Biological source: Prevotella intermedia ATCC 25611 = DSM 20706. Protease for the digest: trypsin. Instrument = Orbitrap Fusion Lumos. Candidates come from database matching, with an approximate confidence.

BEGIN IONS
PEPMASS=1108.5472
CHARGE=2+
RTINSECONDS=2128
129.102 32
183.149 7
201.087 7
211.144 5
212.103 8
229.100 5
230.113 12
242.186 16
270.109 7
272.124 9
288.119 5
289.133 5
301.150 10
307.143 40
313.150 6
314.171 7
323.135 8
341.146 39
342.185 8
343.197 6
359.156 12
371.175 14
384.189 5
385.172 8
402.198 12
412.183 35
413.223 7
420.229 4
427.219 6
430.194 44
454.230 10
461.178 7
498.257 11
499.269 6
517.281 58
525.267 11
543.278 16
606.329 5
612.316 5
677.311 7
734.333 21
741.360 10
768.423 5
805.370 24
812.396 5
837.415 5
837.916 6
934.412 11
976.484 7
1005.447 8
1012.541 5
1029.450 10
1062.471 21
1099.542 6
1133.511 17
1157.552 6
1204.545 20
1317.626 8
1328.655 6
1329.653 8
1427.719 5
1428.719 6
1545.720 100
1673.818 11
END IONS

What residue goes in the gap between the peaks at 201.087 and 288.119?
Gap 87.032: serine (S), residue mass 87.032.

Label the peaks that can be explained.
1545.720 = y15, 517.281 = y4, 430.194 = b5, 307.143 = y2, 341.146 = b4-18, 412.183 = b5-18, 129.102 = y1-18, 805.370 = y7, 734.333 = y6, 1062.471 = y10, 1204.545 = y12, 1133.511 = y11, 242.186 = int(LK), 543.278 = b6, 371.175 = int(C[+57.0215]PI), 402.198 = a5, 230.113 = int(ASA), 359.156 = b4, 1673.818 = y16, 525.267 = b6-18, 934.412 = y8, 301.150 = int(ASAA), 272.124 = int(AEA), 342.185 = int(PMI), 212.103 = int(ASA-18), 1317.626 = y13, 1005.447 = y9, 270.109 = b3-18, 183.149 = int(PI-28), 677.311 = y5, 413.223 = int(PMIA), 201.087 = b2, 343.197 = int(SAAL), 837.916 = y16^2 M+1, 499.269 = y4-18, 1099.542 = parent-18^2, 229.100 = int(PM), 837.415 = y16^2, 288.119 = b3, 606.329 = b13^2, 211.144 = int(PI), 768.423 = b8, 1012.541 = b10, 289.133 = y2-18, 420.229 = y3

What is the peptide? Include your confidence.
EASAALKPMIAAGAEAGC[+57.0215]PIC[+57.0215]K
Match probability: 0.99

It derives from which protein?
Pyruvate:ferredoxin (Flavodoxin) oxidoreductase (nifJ, A0A2M8TLQ2), residues 932 to 953 (shared; other genes: 1).

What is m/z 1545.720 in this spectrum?
m/z 1545.720 = y15; the last 15 residues (PMIAAGAEAGCPICK), charge 1+.

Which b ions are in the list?
b2, b3, b4, b5, b6, b8, b10 and b13.

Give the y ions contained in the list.
y2, y3, y4, y5, y6, y7, y8, y9, y10, y11, y12, y13, y15 and y16.